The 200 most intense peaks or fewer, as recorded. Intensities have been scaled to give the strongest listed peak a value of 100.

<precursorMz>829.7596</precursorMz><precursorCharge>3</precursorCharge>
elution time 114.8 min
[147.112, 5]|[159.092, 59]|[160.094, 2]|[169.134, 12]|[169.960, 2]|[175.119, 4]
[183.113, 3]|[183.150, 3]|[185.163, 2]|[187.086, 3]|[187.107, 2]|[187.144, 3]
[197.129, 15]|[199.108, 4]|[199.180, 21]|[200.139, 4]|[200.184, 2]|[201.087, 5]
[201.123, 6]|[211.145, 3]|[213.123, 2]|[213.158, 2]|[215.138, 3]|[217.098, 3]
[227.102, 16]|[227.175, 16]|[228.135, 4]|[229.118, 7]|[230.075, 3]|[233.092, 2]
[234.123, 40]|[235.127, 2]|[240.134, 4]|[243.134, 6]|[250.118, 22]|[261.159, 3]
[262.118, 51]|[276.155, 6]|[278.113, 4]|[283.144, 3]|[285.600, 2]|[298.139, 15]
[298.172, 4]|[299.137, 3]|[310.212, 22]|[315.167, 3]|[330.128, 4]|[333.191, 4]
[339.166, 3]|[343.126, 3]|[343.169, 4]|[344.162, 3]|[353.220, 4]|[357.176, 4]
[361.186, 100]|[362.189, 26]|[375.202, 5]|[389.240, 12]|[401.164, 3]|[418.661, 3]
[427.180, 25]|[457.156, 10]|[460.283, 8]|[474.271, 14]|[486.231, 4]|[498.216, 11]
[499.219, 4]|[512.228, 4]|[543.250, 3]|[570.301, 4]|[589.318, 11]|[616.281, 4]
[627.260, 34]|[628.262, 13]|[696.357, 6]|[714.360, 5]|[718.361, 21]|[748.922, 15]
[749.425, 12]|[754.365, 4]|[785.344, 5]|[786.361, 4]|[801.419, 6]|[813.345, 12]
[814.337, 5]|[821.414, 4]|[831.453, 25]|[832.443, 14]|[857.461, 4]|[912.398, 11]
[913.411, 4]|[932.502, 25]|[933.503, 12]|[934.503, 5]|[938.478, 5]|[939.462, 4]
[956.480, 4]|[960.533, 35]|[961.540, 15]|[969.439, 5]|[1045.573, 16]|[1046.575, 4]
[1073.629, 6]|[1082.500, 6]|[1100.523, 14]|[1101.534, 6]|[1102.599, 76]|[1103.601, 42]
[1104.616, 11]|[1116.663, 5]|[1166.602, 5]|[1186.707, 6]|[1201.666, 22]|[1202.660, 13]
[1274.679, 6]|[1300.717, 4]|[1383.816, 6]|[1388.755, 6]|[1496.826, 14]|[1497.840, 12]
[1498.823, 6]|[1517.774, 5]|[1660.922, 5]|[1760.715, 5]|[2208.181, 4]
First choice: NFVIPEAEAEWVGLTLEEALEK (confidence 0.99)
Mods: none
Molecular formula: C114H175N25O37
Calculated mass: 2486.2581 Da
Share of listed intensity explained: 60%
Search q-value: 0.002
Protein match: Large ribosomal subunit protein bL28m (Mrpl28, A0A8I6AFT9)
Location: 193-214
Neutral mass: 2486.257 Da
Marked peaks: 361.186 = b3; 1102.599 = y10; 159.092 = W immonium; 262.118 = b2; 1103.601 = y10 isotope; 234.123 = a2; 627.260 = int(PEAEAE); 362.189 = b3 isotope; 932.502 = y8; 427.180 = int(PEAE); 1201.666 = y11; 310.212 = int(VIP); 718.361 = y6; 1045.573 = y9; 227.102 = int(PE); 298.139 = int(PEA); 197.129 = int(LT-18); 474.271 = b4; 1100.523 = b10; 628.262 = int(PEAEAE) isotope; 1202.660 = y11 isotope; 933.503 = y8 isotope; 389.240 = y3; 589.318 = y5; 498.216 = int(PEAEA); 243.134 = int(LE); 1101.534 = b10 isotope; 276.155 = y2; 201.087 = int(EA); 934.503 = y8 2nd isotope; 147.112 = y1; 330.128 = int(EAE); 333.191 = a3; 499.219 = int(PEAEA) isotope; 199.108 = int(PE-28); 486.231 = int(AEWV); 1046.575 = y9 isotope; 187.144 = int(LT-28); 401.164 = int(EAEA); 215.138 = int(LT); 211.145 = int(IP); 344.162 = b3-17; 183.150 = int(IP-28); 160.094 = W immonium isotope; 185.163 = int(VI-28); 235.127 = a2 isotope; 213.158 = int(VI)

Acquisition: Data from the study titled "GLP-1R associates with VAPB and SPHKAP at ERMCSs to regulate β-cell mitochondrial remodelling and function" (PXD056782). Sample: Rattus norvegicus. Conditions of this sample: material: beta cell line (insulinoma cells); extract: anti-FLAG co-immunoprecipitate, on-bead tryptic digest. Protease used: trypsin. The spectra come from Q Exactive, and fragmentation was by HCD.